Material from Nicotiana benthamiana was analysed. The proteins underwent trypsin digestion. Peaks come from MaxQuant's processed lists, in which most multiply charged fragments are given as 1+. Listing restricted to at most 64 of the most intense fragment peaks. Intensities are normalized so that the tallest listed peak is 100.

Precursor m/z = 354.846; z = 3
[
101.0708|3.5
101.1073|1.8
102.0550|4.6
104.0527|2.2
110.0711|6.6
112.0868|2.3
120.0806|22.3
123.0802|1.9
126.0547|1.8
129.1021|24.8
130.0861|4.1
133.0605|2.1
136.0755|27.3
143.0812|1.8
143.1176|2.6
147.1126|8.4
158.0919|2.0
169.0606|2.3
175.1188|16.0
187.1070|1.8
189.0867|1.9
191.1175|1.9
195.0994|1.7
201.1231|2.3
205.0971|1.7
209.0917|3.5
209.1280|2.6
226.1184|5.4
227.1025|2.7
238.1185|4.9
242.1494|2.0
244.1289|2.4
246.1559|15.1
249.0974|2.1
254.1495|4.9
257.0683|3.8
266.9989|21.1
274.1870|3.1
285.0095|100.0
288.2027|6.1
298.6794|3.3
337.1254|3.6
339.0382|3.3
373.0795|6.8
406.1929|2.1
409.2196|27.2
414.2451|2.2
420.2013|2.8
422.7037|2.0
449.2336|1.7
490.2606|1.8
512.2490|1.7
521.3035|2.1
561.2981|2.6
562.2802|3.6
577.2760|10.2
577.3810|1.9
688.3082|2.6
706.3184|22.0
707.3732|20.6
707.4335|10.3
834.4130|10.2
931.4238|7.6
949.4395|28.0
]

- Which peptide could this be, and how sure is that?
  LDKEC[Carbamidomethyl]ELR [firm]

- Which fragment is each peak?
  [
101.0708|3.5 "unknown"
101.1073|1.8 "Imm-K"
102.0550|4.6 "Imm-E"
104.0527|2.2 "unknown"
110.0711|6.6 "unknown"
112.0868|2.3 "Imm-R-NH3"
120.0806|22.3 "unknown"
123.0802|1.9 "unknown"
126.0547|1.8 "unknown"
129.1021|24.8 "unknown"
130.0861|4.1 "unknown"
133.0605|2.1 "unknown"
136.0755|27.3 "unknown"
143.0812|1.8 "unknown"
143.1176|2.6 "unknown"
147.1126|8.4 "unknown"
158.0919|2.0 "y1-NH3"
169.0606|2.3 "unknown"
175.1188|16.0 "y1"
187.1070|1.8 "unknown"
189.0867|1.9 "unknown"
191.1175|1.9 "unknown"
195.0994|1.7 "unknown"
201.1231|2.3 "a2"
205.0971|1.7 "unknown"
209.0917|3.5 "unknown"
209.1280|2.6 "y3 2+"
226.1184|5.4 "unknown"
227.1025|2.7 "unknown"
238.1185|4.9 "unknown"
242.1494|2.0 "unknown"
244.1289|2.4 "unknown"
246.1559|15.1 "unknown"
249.0974|2.1 "unknown"
254.1495|4.9 "unknown"
257.0683|3.8 "unknown"
266.9989|21.1 "unknown"
274.1870|3.1 "unknown"
285.0095|100.0 "unknown"
288.2027|6.1 "y2"
298.6794|3.3 "unknown"
337.1254|3.6 "unknown"
339.0382|3.3 "unknown"
373.0795|6.8 "unknown"
406.1929|2.1 "unknown"
409.2196|27.2 "unknown"
414.2451|2.2 "unknown"
420.2013|2.8 "unknown"
422.7037|2.0 "unknown"
449.2336|1.7 "unknown"
490.2606|1.8 "unknown"
512.2490|1.7 "unknown"
521.3035|2.1 "unknown"
561.2981|2.6 "unknown"
562.2802|3.6 "unknown"
577.2760|10.2 "y4"
577.3810|1.9 "unknown"
688.3082|2.6 "y5-H2O"
706.3184|22.0 "y5"
707.3732|20.6 "unknown"
707.4335|10.3 "unknown"
834.4130|10.2 "y6"
931.4238|7.6 "y7-H2O"
949.4395|28.0 "y7"
]

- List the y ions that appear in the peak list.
  y1, y2, y3, y4, y5, y6 and y7.

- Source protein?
  Protein CLP1 homolog (LOC104238607, A0A1U7XNW5, Nicotiana sylvestris), residues 25 to 32 (shared; other genes: 2).

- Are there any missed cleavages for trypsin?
  1, after K3.